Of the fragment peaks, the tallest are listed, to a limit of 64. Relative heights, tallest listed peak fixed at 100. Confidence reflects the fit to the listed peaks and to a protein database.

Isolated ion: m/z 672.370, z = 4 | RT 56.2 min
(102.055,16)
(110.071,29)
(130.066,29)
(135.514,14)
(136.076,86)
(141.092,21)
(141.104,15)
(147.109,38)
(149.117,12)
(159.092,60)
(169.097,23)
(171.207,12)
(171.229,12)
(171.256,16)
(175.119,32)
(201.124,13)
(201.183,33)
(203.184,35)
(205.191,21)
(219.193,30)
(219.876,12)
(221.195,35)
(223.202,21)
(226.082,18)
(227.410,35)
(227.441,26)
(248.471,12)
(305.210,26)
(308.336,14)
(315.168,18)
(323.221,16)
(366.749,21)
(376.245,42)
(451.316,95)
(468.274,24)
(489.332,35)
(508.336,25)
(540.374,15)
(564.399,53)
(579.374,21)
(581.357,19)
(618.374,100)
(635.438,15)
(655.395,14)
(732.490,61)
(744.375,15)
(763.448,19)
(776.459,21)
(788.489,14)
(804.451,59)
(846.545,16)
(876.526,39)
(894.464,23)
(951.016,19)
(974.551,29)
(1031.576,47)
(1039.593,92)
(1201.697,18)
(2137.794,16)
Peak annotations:
mz,ion
451.32,y1 +K(itraq8)
564.40,y2 +L
635.44,y3 +A
732.49,y4 +P
366.75,y4++
376.25,b1 +(itraq8)-A
489.33,b2 +L
618.37,b3 +E
804.45,b4 +W
974.55,b6 +LG
1031.58,b7 +G
776.46,a4
169.10,PA internal
201.12,IS internal
315.17,GGIS internal
102.06,immonium E
136.08,immonium Y
159.09,immonium W
305.21,tag ion
Candidate: (itraq8)-ALEWLGGISSGGSTGYNPALK(itraq8)
Conf.: almost certain, 99%
Modified residues: an iTRAQ 8-plex tag on the N-terminus and an iTRAQ 8-plex tag on K21
Elemental formula: C107[13C]14H192N30[15N]2O36
Share of listed intensity explained: 47%
Bond coverage: 10 of 20
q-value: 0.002
Source protein: Ig-like domain-containing protein (A0A452EH87)
Protein positions: 44-64
Observed mass: 2685.451 Da
Order not shown by the fragments: L5-G6, I8-N17

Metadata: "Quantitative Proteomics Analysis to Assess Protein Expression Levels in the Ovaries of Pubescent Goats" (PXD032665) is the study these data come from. Taxon: Capra hircus. The sample: strain: Anhui white goat; material: ovary; itraq mix: prepubertal and pubertal ovaries. Peptides were produced with trypsin as the protease. MS/MS acquired on Q Exactive HF.